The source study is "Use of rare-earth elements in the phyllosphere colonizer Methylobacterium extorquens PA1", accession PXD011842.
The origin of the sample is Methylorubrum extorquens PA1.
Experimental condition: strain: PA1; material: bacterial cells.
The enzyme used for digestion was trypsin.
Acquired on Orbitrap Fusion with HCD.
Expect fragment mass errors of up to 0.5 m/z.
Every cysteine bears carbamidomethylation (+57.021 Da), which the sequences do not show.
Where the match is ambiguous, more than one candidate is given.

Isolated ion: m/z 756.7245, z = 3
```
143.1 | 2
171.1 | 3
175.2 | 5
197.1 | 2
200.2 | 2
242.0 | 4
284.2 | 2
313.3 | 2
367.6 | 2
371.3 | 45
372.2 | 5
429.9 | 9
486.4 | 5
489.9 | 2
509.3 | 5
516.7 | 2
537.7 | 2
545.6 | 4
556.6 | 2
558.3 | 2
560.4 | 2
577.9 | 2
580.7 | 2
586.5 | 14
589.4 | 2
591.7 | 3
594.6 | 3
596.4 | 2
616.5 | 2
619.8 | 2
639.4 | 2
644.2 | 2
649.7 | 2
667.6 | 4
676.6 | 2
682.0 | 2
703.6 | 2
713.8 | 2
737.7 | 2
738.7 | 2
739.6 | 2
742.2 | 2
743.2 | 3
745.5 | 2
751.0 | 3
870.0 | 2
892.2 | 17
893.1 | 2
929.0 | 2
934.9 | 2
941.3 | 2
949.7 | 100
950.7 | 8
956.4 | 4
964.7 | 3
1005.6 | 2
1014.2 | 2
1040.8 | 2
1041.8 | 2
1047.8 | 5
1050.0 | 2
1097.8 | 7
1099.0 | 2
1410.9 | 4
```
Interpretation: AVAVATPTTREPTDRTDDPVR (99%)
Modified residues: none; Elemental formula: C94H158N30O35; Backbone bonds with an ion: 9 of 20; Source protein: RNA polymerase sigma factor RpoD (rpoD, A0A2N9AYB8); Neutral mass: 2267.152 Da
Assignments:
143.1,a2+
171.1,b2+
175.2,y1+
242.0,b3+
371.3,y3+
372.2,y3+ 13C
429.9,y7++
486.4,y4+
586.5,y10++
639.4,b13-H2O++
751.0,precursor-H2O+++
892.2,b17++
949.7,b18++
964.7,y17++
1047.8,b20++
1097.8,b11+
1099.0,y20++
1410.9,b14+